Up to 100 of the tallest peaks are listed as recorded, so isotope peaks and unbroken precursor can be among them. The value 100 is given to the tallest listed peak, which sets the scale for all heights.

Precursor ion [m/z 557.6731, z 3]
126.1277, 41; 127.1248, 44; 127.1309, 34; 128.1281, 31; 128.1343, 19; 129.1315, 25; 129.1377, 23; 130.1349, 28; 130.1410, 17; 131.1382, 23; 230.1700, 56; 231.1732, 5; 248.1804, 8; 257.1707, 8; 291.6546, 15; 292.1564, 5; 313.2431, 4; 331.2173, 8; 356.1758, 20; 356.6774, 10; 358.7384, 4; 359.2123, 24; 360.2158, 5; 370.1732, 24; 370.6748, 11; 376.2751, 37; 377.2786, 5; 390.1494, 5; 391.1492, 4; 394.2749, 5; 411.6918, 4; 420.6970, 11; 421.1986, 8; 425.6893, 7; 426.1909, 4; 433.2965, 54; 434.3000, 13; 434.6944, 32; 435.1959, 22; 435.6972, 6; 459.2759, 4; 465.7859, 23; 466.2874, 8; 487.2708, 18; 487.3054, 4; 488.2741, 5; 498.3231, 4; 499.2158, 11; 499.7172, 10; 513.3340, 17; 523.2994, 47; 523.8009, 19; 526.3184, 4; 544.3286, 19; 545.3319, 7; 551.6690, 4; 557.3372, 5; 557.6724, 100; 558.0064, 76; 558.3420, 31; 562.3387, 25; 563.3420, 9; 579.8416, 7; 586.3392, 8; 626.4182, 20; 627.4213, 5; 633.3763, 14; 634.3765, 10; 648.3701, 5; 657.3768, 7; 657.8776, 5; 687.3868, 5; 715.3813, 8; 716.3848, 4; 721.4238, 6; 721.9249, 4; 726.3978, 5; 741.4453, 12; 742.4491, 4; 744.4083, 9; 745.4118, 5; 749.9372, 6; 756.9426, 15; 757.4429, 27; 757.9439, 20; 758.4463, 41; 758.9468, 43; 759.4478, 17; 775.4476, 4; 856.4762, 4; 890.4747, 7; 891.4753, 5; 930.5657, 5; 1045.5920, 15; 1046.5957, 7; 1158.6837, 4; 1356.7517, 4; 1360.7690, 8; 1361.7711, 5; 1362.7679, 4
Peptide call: (tmt)-EK(tmt)VDDLHK(tmt)
Reliability: secure
Other possibilities: none
Formula: C66[13C]12H130N15[15N]3O21; Intensity explained: 55%; From protein: Transmembrane protein 120 homolog (CG32795, Q9U1M2); Residues: 72-79; Species: Drosophila melanogaster; Neutral mass: 1669.997 Da; Order not shown by the fragments: none
Fragment assignments: 126.1277 [reporter] | 127.1248 [reporter] | 127.1309 [reporter] | 128.1281 [reporter] | 128.1343 [reporter] | 129.1315 [reporter] | 129.1377 [reporter] | 130.1349 [reporter] | 130.1410 [reporter] | 131.1382 [reporter] | 230.1700 [intact tag] | 231.1732 [intact tag 13C] | 257.1707 [y2²⁺] | 331.2173 [a1] | 358.7384 [b2²⁺] | 359.2123 [b1] | 360.2158 [b1 13C] | 376.2751 [y1] | 377.2786 [y1 13C] | 465.7859 [b4²⁺] | 466.2874 [b4²⁺ 13C] | 513.3340 [y2] | 523.2994 [b5²⁺] | 523.8009 [b5²⁺ 13C] | 551.6690 [prec-H2O³⁺] | 557.6724 [prec³⁺] | 558.0064 [prec³⁺ 13C] | 558.3420 [prec³⁺ 13C2] | 579.8416 [b6²⁺] | 626.4182 [y3] | 627.4213 [y3 13C] | 648.3701 [b7²⁺] | 687.3868 [int(K(tmt)VDD)] | 741.4453 [y4] | 742.4491 [y4 13C] | 856.4762 [y5] | 930.5657 [b4] | 1045.5920 [b5] | 1046.5957 [b5 13C] | 1158.6837 [b6]

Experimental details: The sample originates from Drosophila melanogaster. Experimental condition: run type: fraction series; strain: w1118; material: thorax (skeletal muscle), male; mixed conditions: age 1 week and 8 weeks; fraction: 11. The protein sample was treated with trypsin for digestion. Spectra were recorded on Orbitrap Fusion using HCD fragmentation.